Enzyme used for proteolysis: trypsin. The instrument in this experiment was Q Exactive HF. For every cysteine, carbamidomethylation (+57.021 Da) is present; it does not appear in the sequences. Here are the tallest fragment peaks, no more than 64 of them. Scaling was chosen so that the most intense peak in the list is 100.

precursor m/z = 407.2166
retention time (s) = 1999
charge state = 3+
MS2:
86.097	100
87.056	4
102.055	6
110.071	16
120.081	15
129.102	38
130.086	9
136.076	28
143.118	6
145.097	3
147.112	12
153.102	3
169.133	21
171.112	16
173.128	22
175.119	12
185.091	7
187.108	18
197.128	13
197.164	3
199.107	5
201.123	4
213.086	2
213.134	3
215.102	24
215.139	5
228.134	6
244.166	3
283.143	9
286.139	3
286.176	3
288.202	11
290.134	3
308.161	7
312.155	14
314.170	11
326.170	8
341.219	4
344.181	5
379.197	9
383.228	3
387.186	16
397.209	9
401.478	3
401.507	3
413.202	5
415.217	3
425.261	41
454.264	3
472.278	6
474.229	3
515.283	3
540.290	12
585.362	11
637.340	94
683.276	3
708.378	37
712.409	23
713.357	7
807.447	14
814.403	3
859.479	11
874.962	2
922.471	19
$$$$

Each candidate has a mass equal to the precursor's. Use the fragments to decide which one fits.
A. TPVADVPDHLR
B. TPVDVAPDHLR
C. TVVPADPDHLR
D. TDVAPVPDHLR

Pick B, TPVDVAPDHLR. Counting the matched b and y ions gives 8 for A, 11 for B, 7 for C and 7 for D.

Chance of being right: 99%
Labelled peaks: 86.097 imm(L/I), 110.071 imm(H), 169.133 internal-PV-CO, 171.112 a2, 175.119 y1, 185.091 internal-PD-CO, 187.108 internal-VD-CO, 197.128 internal-PV, 199.107 b2, 213.086 internal-PD, 213.134 y3++, 215.102 internal-VD, 286.139 internal-DVA, 288.202 y2, 308.161 y8+++, 312.155 internal-PVD, 314.170 internal-VDV, 413.202 b4, 425.261 y3, 540.290 y4, 637.340 y5, 708.378 y6, 807.447 y7, 922.471 y8